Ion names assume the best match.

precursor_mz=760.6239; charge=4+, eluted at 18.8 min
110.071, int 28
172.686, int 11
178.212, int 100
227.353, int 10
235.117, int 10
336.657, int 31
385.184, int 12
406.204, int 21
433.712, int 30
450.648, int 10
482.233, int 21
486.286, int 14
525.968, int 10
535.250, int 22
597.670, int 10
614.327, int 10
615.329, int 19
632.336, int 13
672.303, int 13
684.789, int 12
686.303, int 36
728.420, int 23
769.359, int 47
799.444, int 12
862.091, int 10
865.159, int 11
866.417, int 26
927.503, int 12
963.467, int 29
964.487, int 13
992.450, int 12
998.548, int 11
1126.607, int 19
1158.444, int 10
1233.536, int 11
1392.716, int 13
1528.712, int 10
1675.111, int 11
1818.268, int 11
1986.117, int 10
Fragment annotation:
- 406.204: y4
- 535.250: y5
- 672.303: y6
- 336.657: y6^2
- 769.359: y7
- 385.184: y7^2
- 866.417: y8
- 433.712: y8^2
- 963.467: y9
- 482.233: y9^2
- 486.286: b2
- 615.329: b3
- 728.420: b4
- 799.444: b5
- 927.503: b6
- 998.548: b7
- 1126.607: b8
- 632.336: b9^2
- 235.117: int PH
- 110.071: Imm-H
First choice: (tmt)-QQELAQAQHQPPTSTSDPPPHEGSSR (high)
Mods: a TMT 6/10/11-plex tag on the N-terminus
Calculated monoisotopic mass: 3038.4645 Da
Error: +0.7 ppm
Explained intensity: 56%
Backbone bonds with an ion: 14 of 25
Protein: DDB1 and CUL4 associated factor 6 (Dcaf6, A0A0A6YW54)

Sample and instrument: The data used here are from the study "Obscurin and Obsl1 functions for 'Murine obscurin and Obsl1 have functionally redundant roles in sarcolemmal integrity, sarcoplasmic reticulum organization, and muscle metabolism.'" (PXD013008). Organism: Mus musculus. Conditions of this sample: run type: fraction series; material: tibialis anterior muscle. The digestion used trypsin. Instrument used: LTQ Orbitrap Elite. Fragmentation used: HCD.